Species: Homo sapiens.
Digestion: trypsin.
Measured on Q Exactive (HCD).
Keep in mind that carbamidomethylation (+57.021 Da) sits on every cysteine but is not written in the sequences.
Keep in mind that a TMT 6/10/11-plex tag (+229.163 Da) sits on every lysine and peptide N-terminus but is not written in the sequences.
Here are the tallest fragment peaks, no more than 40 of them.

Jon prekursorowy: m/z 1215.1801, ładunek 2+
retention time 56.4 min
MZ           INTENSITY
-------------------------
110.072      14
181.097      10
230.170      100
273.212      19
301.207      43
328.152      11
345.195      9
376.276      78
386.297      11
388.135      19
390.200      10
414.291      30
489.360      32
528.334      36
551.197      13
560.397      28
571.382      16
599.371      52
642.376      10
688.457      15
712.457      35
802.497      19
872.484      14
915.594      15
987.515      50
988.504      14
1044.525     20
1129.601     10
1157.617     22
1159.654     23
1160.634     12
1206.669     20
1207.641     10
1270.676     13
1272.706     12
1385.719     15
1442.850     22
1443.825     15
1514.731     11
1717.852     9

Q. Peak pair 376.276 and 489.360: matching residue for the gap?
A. The step is 113.084; leucine or isoleucine (L/I) has residue mass 113.084 and matches it.

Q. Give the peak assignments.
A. 230.170 is tag ion | 273.212 is a1 | 301.207 is b1 | 376.276 is y1 | 386.297 is a2 | 414.291 is b2 | 489.360 is y2 | 528.334 is b3 | 560.397 is y3 | 599.371 is b4 | 688.457 is y4 | 712.457 is b5 | 802.497 is y5 | 872.484 is b6 | 987.515 is b7 | 1044.525 is b8 | 1157.617 is b9 | 1159.654 is y8 | 1206.669 is parent-NH3^2 | 1385.719 is b11 | 1442.850 is y11

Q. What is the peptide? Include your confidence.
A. ALNALCDGLIDELNQALK
Assignment confidence: 0.99
Lower-ranked matches: nothing close

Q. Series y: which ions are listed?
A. y1, y2, y3, y4, y5, y8 and y11.

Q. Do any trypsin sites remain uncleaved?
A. No.

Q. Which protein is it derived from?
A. Enoyl-CoA hydratase, mitochondrial (ECHS1, P30084), residues 57 to 74.

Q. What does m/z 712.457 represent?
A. The peak at m/z 712.457 comes from b5, that is, the first 5 residues (ALNAL), charge 1+.